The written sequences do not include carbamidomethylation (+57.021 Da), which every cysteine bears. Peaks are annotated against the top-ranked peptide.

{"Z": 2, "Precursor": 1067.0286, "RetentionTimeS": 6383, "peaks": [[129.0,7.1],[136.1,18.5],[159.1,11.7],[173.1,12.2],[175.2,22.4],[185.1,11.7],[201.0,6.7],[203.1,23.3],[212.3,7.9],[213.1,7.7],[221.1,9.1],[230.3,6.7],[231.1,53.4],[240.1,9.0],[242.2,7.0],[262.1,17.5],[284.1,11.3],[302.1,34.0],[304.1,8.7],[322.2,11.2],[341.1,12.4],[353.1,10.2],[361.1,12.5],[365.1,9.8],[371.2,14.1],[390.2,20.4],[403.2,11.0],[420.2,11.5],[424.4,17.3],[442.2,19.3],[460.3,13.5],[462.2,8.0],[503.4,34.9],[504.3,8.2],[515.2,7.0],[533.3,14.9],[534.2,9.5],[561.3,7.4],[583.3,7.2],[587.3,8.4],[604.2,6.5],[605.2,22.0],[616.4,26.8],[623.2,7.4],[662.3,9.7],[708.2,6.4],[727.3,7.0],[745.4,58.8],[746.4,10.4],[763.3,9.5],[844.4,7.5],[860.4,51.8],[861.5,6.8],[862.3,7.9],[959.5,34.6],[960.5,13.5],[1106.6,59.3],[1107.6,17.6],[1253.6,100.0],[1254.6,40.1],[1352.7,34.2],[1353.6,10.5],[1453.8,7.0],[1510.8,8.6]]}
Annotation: y1 +R (175.2); y2 +S (262.1); y3 +Q (390.2); y4 +L (503.4); y5 +I (616.4); y6 +E (745.4); y7 +D (860.4); y8 +V (959.5); y9 +F (1106.6); y10 +F (1253.6); y11 +V (1352.7); y12 +T (1453.8); y13 +G (1510.8); b2 +TE (231.1); b3 +A (302.1); b4 +T (403.2); b5 +G (460.3); b6 +Y (623.2); b3-H2O (284.1); b5-H2O (442.2); b6-H2O (605.2); b7-H2O (662.3); b8-H2O (763.3); b9-H2O (862.3); a2 (203.1); imm(Y) (136.1); y4 M+1 (504.3); y6 M+1 (746.4); y7 M+1 (861.5); y8 M+1 (960.5); y9 M+1 (1107.6); y10 M+1 (1254.6); y11 M+1 (1353.6)
Best hit: TEATGYGTVFFVDEILQSR
ID confidence: 99%
PTMs: none
Calculated mass: 2132.0426 Da
Share of listed intensity explained: 74%
Backbone bonds with an ion: 17 of 18
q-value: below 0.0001
From protein: Glutamate dehydrogenase (MSMEI_5292, I7GFB9)
Position in protein: 210-228
Residues the ladder does not order: T1-E2

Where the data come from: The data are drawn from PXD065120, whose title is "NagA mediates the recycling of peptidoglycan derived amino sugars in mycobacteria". Taxonomy: Mycolicibacterium smegmatis. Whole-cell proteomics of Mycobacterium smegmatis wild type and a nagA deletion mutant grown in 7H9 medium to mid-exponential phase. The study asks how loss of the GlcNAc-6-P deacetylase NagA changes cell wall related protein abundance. Sample details: material: whole cells; medium: Middlebrook 7H9; time: mid-exponential phase (OD600 0.8); genotype: nagA deletion mutant. The digestion used trypsin. Data acquired on Orbitrap Fusion. Fragment masses are of low resolution, good to about 0.5 m/z.